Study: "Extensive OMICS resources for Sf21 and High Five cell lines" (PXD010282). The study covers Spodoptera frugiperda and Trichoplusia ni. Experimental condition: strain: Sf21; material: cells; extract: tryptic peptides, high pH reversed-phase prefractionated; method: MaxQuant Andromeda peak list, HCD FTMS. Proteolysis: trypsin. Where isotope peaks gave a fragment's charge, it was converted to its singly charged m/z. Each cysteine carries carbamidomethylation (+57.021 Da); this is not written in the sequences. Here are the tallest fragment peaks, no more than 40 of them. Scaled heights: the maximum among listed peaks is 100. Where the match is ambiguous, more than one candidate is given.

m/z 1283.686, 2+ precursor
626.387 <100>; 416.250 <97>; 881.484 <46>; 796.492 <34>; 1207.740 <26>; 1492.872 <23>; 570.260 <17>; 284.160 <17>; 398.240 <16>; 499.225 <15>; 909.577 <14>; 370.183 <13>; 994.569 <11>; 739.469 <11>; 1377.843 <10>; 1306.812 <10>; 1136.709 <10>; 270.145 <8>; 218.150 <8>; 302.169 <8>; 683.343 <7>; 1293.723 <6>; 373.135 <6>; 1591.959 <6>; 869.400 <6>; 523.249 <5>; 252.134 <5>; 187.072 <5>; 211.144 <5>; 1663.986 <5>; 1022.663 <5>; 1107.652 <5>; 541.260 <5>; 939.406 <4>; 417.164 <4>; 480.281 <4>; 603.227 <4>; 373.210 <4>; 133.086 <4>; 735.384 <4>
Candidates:
1. STLAGEDTEAVDAVANLLGLPLPTAK 0.99
Mods: none | Intensity explained: 74% | Bond coverage: 15 of 25 | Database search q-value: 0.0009 | Neutral mass: 2565.357 Da | Residues whose order the peaks leave open: S1-L3, G5-A10, P21-L22, P23-T24, A25-K26
Peak labels:
626.387 y6
416.250 y4
796.492 y8
1207.740 y12
1492.872 y15
284.160 b3-H2O
398.240 y4-H2O
909.577 y9
739.469 y7
1377.843 y14
1306.812 y13
1136.709 y11
270.145 internal PTA
218.150 y2
302.169 b3
373.135 internal AGED
1591.959 y16
252.134 internal PTA-H2O
187.072 internal GE
211.144 internal LP
1022.663 y10
541.260 b6-H2O
417.164 internal DTEA
480.281 internal PLPTA
373.210 b4